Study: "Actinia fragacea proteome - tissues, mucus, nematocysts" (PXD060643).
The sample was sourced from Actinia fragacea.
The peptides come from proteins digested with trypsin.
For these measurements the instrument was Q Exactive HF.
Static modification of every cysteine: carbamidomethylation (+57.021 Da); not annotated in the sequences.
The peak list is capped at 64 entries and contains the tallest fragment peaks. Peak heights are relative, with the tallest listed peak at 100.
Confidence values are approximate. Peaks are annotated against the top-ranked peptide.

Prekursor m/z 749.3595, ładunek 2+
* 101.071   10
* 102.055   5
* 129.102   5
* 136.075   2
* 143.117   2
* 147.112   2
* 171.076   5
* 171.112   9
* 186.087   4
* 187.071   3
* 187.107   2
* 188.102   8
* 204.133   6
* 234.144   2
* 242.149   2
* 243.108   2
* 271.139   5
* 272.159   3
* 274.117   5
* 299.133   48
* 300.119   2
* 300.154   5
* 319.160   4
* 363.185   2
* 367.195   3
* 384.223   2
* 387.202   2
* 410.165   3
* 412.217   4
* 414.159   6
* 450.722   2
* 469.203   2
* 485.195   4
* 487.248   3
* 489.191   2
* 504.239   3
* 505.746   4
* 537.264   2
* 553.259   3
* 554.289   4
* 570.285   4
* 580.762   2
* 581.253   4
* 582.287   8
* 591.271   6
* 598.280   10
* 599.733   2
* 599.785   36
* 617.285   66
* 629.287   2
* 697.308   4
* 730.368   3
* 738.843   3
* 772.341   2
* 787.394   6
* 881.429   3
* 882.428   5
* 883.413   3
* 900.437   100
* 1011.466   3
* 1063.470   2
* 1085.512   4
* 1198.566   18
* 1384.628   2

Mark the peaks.
y1 +K = 147.112, y2 +G = 204.133, y3 +D = 319.160, y5 +GQ = 504.239, y6 +P[Oxidation] = 617.285, y7 +L = 730.368, y8 +G = 787.394, y9 +P[Oxidation] = 900.437, y9^2+ = 450.722, y11 +GQ = 1085.512, y12 +P[Oxidation] = 1198.566, y12^2+ = 599.785, y14 +GE = 1384.628, b2 +IG = 171.112, b3 +E = 300.154, b6 +P[Oxidation]GQ = 598.280, b9 +P[Oxidation]GL = 881.429, y1-18 = 129.102, y2-17 = 187.107, y9-18 = 882.428, y9-17 = 883.413, y10-17 = 1011.466, y10-18^2+ = 505.746, y12-17^2+ = 591.271, b6-17 = 581.253, a2 = 143.117, a3 = 272.159, a6 = 570.285, internal P[Oxidation]G = 171.076, internal GQ = 186.087, internal GE = 187.071, internal P[Oxidation]GQ = 299.133, internal GEP[Oxidation] = 300.119, internal QP[Oxidation]GL = 412.217, internal P[Oxidation]GQD = 414.159, internal P[Oxidation]GQP[Oxidation]G = 469.203, internal P[Oxidation]GQP[Oxidation]GL = 582.287, imm Q = 101.071, imm E = 102.055

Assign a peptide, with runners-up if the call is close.
IGEP[Oxidation]GQP[Oxidation]GLP[Oxidation]GQDGK
Confidence in the match: fairly high

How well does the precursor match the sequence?
-4.2 ppm, based on a calculated m/z of 749.3626.

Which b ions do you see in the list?
b2, b3, b6 and b9.